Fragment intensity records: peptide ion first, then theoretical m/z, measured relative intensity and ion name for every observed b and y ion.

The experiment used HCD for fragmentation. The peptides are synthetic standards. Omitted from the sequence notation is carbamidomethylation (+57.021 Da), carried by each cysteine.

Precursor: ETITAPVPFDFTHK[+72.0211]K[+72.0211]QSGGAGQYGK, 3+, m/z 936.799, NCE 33
147.1128 (8) y1
204.1343 (13) y2
231.0975 (20) b2
312.1610 (4) y6++
344.1816 (5) b3
367.1976 (24) y3
445.2293 (3) b4
495.2562 (5) y4
516.2664 (3) b5
552.2776 (17) y5
623.3148 (6) y6
680.3362 (9) y7
737.3577 (13) y8
795.8972 (3) y14++
824.3897 (22) y9
869.4314 (6) y15++
926.9448 (7) y16++
928.9751 (2) b15++
952.4483 (14) y10
1000.4791 (7) y17++
1049.0055 (100) y18++
1098.5397 (4) y19++
1147.0660 (28) y20++
1152.5643 (23) y11
1182.5846 (6) y21++
1233.1084 (2) y22++
1352.6804 (15) y12
1489.7394 (12) y13
1590.7871 (4) y14
1737.8555 (4) y15
1852.8824 (2) y16

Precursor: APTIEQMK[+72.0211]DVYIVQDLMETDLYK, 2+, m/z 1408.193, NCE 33
169.0972 (46) b2
270.1448 (100) b3
310.1761 (46) y2
383.2289 (34) b4
423.2602 (28) y3
512.2715 (67) b5
538.2871 (30) y4
639.3348 (50) y5
640.3301 (69) b6
768.3774 (50) y6
771.3705 (55) b7
899.4179 (47) y7
1012.5020 (56) y8
1086.5135 (52) b9
1127.5289 (46) y9
1185.5820 (34) b10
1255.5875 (65) y10
1354.6559 (87) y11
1467.7400 (29) y12
1630.8033 (63) y13
1844.8987 (27) y15

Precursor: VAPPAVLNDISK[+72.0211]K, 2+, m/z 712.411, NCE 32
147.1128 (5) y1
171.1128 (4) b2
268.1656 (2) b3
347.2289 (3) y2
365.2183 (2) b4
434.2609 (3) y3
436.2554 (1) b5
535.3239 (1) b6
547.3450 (3) y4
578.8323 (9) y10++
627.3586 (100) y11++
776.4149 (2) y6
889.4989 (5) y7
988.5673 (2) y8
1059.6045 (4) y9
1156.6572 (7) y10
1253.7100 (2) y11

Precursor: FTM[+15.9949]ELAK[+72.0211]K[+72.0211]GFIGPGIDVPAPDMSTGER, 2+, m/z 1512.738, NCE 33
175.1190 (20) y1
462.2307 (10) y4
525.2014 (10) b4
549.2627 (16) y5
680.3032 (44) y6
709.3225 (12) b6
892.3829 (38) y8
1060.4728 (100) y10
1159.5413 (62) y11
1274.5681 (15) y12
1541.7264 (31) y15
1598.7479 (58) y16
1711.8319 (17) y17
1915.9219 (22) y19

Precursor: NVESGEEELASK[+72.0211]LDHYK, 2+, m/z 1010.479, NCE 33
147.1128 (40) y1
214.1186 (100) b2
310.1761 (26) y2
343.1612 (61) b3
430.1932 (13) b4
447.2350 (66) y3
562.2620 (47) y4
675.3461 (25) y5
839.4020 (23) y14++
875.4622 (35) y6
903.9232 (20) y15++
962.4942 (87) y7
1033.5312 (93) y8
1146.6154 (49) y9
1275.6580 (41) y10
1404.7006 (50) y11
1590.7646 (34) y13
1677.7966 (54) y14
1806.8392 (20) y15

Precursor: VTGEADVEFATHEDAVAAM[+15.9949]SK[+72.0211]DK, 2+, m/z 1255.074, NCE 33
201.1234 (42) b2
462.2558 (88) y3
549.2878 (100) y4
573.2515 (97) b6
672.3199 (37) b7
696.3232 (51) y5
838.3975 (92) y7
968.9515 (65) y17++
1386.6172 (39) b13
1389.6315 (83) y12
1490.6792 (62) y13
1501.6442 (49) b14

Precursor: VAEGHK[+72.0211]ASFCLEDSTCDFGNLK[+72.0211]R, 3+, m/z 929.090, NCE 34
171.1128 (16) b2
175.1190 (100) y1
300.1554 (19) b3
357.1768 (18) b4
494.2358 (30) b5
694.3519 (16) b6
765.3890 (18) b7
921.4789 (28) y7
999.4894 (68) b9

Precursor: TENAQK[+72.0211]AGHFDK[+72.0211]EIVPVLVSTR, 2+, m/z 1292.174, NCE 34
175.1190 (30) y1
231.0975 (7) b2
345.1405 (19) b3
363.1987 (22) y3
416.1776 (17) b4
462.2671 (13) y4
575.3511 (8) y5
771.4723 (100) y7
870.5407 (29) y8
983.6248 (17) y9
1009.4697 (12) b9
1112.6674 (13) y10
1312.7834 (20) y11
1427.8104 (16) y12
1574.8788 (15) y13
1768.9592 (10) y15
1839.9963 (10) y16

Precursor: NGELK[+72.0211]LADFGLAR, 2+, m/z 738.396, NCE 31
172.0717 (42) b2
175.1190 (21) y1
246.1561 (7) y2
301.1143 (69) b3
359.2401 (1) y3
414.1983 (13) b4
416.2616 (12) y4
531.8007 (1) y9++
559.2798 (1) b10++
563.3300 (42) y5
588.3428 (1) y10++
614.3144 (11) b5
678.3569 (23) y6
681.3748 (1) y12++
727.3985 (2) b6
749.3940 (68) y7
862.4781 (100) y8
913.4625 (1) b8
1060.5310 (2) b9
1062.5942 (58) y9
1175.6783 (24) y10
1304.7208 (2) y11
1361.7423 (1) y12

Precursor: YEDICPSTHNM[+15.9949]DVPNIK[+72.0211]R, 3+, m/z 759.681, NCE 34
175.1190 (24) y1
293.1132 (44) b2
350.2110 (6) y5++
375.2350 (9) y2
408.1401 (86) b3
488.3191 (5) y3
521.2242 (5) b4
602.3621 (7) y4
656.3273 (11) y10++
699.4148 (100) y5
706.8512 (10) y11++
750.3672 (10) y12++
798.4832 (43) y6
798.8936 (53) y13++
913.5101 (15) y7
1060.5455 (9) y8
1174.5885 (18) y9
1311.6473 (8) y10
1412.6951 (2) y11
1499.7271 (3) y12
1596.7799 (7) y13

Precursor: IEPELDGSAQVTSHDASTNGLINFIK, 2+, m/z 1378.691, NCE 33
147.1128 (21) y1
243.1339 (38) b2
260.1969 (35) y2
340.1867 (67) b3
407.2653 (27) y3
469.2293 (26) b4
521.3082 (100) y4
634.3923 (39) y5
804.4978 (36) y7
912.4309 (18) b9
918.5407 (20) y8
1019.5884 (24) y9
1030.5240 (43) y20++
1106.6205 (27) y10
1177.6576 (39) y11
1249.0957 (45) b24++
1257.6272 (57) y24++
1292.6844 (35) y12
1429.7434 (32) y13
1516.7754 (31) y14
1617.8231 (52) y15
1716.8915 (21) y16

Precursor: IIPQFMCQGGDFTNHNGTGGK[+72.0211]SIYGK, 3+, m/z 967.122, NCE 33
147.1128 (19) y1
204.1343 (45) y2
227.1754 (21) b2
367.1976 (100) y3
480.2816 (22) y4
567.3137 (36) y5
645.8255 (22) y12++
767.4298 (12) y6
824.4512 (10) y7
826.9050 (13) y15++
881.4727 (22) y8
912.9292 (19) y17++
941.4399 (34) y18++
1039.5419 (33) y10
1153.5848 (43) y11
1290.6437 (18) y12
1394.6232 (46) b12
1404.6866 (24) y13

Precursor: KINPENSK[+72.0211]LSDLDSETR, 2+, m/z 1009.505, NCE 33
175.1190 (22) y1
242.1863 (5) b2
276.1666 (30) y2
356.2292 (28) b3
405.2092 (2) y3
492.2412 (59) y4
582.3246 (7) b5
607.2682 (16) y5
696.3675 (4) b6
720.3522 (42) y6
783.3995 (3) b7
831.8945 (29) y14++
835.3792 (19) y7
888.9160 (11) y15++
922.4113 (61) y8
983.5156 (8) b8
1035.4952 (56) y9
1096.5997 (6) b9
1235.6113 (27) y10
1298.6587 (9) b11
1322.6434 (39) y11
1436.6864 (35) y12
1526.7697 (7) b13
1565.7289 (10) y13
1662.7817 (100) y14
1742.8444 (3) b15
1776.8246 (20) y15
1889.9087 (6) y16